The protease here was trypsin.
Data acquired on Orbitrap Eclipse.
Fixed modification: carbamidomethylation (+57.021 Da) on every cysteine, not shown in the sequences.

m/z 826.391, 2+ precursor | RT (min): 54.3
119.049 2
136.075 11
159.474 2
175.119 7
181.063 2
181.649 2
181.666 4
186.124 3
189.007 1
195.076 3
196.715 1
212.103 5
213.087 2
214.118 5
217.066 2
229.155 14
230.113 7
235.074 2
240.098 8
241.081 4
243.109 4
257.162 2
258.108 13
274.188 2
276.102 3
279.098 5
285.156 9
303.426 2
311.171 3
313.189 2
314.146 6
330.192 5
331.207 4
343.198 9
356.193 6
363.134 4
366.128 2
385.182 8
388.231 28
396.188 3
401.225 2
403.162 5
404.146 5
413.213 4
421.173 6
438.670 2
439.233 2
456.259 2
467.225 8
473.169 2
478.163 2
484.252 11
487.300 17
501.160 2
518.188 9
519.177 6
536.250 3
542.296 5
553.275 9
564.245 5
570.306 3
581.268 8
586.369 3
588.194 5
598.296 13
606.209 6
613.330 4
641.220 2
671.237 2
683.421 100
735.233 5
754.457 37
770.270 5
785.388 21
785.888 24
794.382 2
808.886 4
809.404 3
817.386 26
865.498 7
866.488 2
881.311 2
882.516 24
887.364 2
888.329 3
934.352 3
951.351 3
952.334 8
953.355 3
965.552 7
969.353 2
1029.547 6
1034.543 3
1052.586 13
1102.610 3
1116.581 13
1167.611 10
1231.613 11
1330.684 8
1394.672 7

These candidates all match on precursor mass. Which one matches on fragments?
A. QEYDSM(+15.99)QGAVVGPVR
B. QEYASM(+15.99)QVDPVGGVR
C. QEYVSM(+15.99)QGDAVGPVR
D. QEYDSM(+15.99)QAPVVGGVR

D
In terms of matched b and y ions, the counts are 11 for A, 9 for B, 6 for C and 17 for D.

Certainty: 0.99
Peak assignments: 136.075 [imm(Y)]; 175.119 [y1]; 214.118 [int VGG]; 217.066 [int SM(+15.99)-H2O]; 230.113 [a2]; 235.074 [int SM(+15.99)]; 240.098 [b2-H2O]; 241.081 [b2-NH3]; 257.162 [y2-NH3]; 258.108 [b2]; 274.188 [y2]; 276.102 [int M(+15.99)Q]; 279.098 [int YD]; 313.189 [int VVGG]; 331.207 [y3]; 363.134 [int SM(+15.99)Q]; 366.128 [int YDS]; 388.231 [y4]; 403.162 [b3-H2O]; 404.146 [b3-NH3]; 421.173 [b3]; 478.163 [int DSM(+15.99)Q]; 487.300 [y5]; 518.188 [b4-H2O]; 519.177 [b4-NH3]; 586.369 [y6]; 606.209 [b5-NH3]; 683.421 [y7]; 754.457 [y8]; 770.270 [b6]; 817.386 [p-H2O++]; 865.498 [y9-NH3]; 882.516 [y9]; 951.351 [b8-H2O]; 952.334 [b8-NH3]; 965.552 [y10-CH4SO]; 969.353 [b8]; 1029.547 [y10]; 1052.586 [y11-CH4SO]; 1116.581 [y11]; 1167.611 [y12-CH4SO]; 1231.613 [y12]; 1330.684 [y13-CH4SO]; 1394.672 [y13]